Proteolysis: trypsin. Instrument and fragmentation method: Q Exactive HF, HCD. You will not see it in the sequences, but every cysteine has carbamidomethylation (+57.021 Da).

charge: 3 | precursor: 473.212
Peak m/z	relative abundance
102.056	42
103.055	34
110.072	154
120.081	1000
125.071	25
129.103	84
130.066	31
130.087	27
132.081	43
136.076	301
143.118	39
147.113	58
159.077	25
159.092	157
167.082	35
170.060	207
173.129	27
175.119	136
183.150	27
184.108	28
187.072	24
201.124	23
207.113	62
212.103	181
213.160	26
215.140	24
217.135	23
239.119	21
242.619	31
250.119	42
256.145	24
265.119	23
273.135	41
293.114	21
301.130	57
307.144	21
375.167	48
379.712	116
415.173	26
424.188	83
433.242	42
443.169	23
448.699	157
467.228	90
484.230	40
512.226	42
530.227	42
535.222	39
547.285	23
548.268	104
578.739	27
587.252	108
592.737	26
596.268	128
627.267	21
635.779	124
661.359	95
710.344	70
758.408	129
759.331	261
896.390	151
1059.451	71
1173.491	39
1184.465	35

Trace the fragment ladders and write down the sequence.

The neutral mass calculated from the precursor m/z 473.212 and charge 3+ is 1416.614 Da.

The y ions, taken from the C-terminus, build up from water plus a proton (19.018):
y1 175.119: +156.101 = R
y3 467.228: +292.109 = a gap that could be E + Y
y4 596.268: +129.040 = E
y5 759.331: +163.063 = Y
y6 896.390: +137.059 = H
y7 1059.451: +163.061 = Y
y8 1173.491: +114.040 = N
From the final y ion to the whole peptide (MH+): 244.13 = a gap that could be F + P, or L/I + M

Together the steps give [244.13 Da]NYHYE[292.109 Da]R, with each open stretch written as its mass.

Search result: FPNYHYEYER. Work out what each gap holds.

- FP: calculated 244.121, observed 244.13
- YE: calculated 292.106, observed 292.109
The whole peptide comes to 1416.610 Da, against 1416.614 measured.

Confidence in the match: 0.99
Explained peaks: 175.119 is y1 +R | 467.228 is y3 +YE | 596.268 is y4 +E | 759.331 is y5 +Y | 896.390 is y6 +H | 448.699 is y6²⁺ | 1059.451 is y7 +Y | 530.227 is y7²⁺ | 1173.491 is y8 +N | 587.252 is y8²⁺ | 635.779 is y9²⁺ +P | 424.188 is y9³⁺ | 578.739 is y8-NH3²⁺ | 627.267 is y9-NH3²⁺ | 217.135 is a2 | 184.108 is PN-CO internal | 212.103 is PN internal | 265.119 is YE-CO internal | 273.135 is YH-CO internal | 293.114 is YE internal | 301.130 is YH internal | 375.167 is PNY internal | 415.173 is NYH internal | 512.226 is PNYH internal | 102.056 is E immonium | 110.072 is H immonium | 120.081 is F immonium | 136.076 is Y immonium